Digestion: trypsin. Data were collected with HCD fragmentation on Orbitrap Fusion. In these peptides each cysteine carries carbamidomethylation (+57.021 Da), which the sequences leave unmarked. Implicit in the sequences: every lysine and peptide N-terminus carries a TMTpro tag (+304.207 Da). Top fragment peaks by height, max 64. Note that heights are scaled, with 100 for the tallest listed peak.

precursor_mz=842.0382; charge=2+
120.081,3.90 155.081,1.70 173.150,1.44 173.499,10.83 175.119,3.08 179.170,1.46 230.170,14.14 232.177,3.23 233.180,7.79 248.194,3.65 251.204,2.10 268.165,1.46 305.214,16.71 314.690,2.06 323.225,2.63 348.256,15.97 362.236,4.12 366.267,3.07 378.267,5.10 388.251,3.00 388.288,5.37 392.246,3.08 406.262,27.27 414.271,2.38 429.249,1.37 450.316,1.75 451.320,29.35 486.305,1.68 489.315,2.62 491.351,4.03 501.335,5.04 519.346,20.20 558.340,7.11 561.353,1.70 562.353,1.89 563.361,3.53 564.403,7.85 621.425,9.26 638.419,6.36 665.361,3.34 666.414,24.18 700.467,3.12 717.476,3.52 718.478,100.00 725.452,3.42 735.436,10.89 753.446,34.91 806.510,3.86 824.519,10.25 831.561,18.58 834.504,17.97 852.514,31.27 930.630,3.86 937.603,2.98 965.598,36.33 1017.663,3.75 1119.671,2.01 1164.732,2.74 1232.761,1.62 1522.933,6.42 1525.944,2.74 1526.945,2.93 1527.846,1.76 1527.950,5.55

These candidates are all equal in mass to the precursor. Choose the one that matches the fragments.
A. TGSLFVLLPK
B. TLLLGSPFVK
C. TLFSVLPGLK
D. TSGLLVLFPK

C

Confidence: almost certain
Peak identities: 120.081 is immonium F | 155.081 is internal PG | 268.165 is internal LPG | 305.214 is whole tag | 378.267 is a1+ | 406.262 is b1+ | 451.320 is y1+ | 491.351 is a2+ | 501.335 is b2-H2O+ | 519.346 is b2+ | 564.403 is y2+ | 621.425 is y3+ | 638.419 is a3+ | 666.414 is b3+ | 700.467 is y4-H2O+ | 718.478 is y4+ | 725.452 is a4+ | 735.436 is b4-H2O+ | 753.446 is b4+ | 824.519 is a5+ | 831.561 is y5+ | 834.504 is b5-H2O+ | 852.514 is b5+ | 930.630 is y6+ | 937.603 is a6+ | 965.598 is b6+ | 1017.663 is y7+ | 1119.671 is b8+ | 1164.732 is y8+ | 1232.761 is b9+